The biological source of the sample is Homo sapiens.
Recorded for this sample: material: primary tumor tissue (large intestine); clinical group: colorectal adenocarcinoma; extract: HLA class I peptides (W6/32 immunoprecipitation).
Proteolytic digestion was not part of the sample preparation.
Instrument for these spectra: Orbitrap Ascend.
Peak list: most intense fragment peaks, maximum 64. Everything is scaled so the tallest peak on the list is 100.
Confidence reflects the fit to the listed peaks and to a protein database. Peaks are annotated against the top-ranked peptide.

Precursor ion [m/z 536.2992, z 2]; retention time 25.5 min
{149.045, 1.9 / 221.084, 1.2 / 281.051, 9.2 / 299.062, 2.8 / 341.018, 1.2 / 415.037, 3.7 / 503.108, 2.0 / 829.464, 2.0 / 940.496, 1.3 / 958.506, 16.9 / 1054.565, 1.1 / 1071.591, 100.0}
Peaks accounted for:
y7: 829.464
y8 +E: 958.506
b8: 940.496
parent: 1071.591
Putative IDs: {"IERGQAERL": 0.90}
Mods: none; Elemental formula: C44H78N16O15; Calculated monoisotopic mass: 1070.5833 Da; Precursor mass error: +0.6 ppm; Matched intensity: 84%; Bond coverage: 3 of 8; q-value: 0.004; Source protein: Vacuolar protein sorting-associated protein 52 homolog (VPS52, Q8N1B4); Protein's organism: Homo sapiens; Neutral mass: 1070.584 Da; Order not shown by the fragments: R3-R8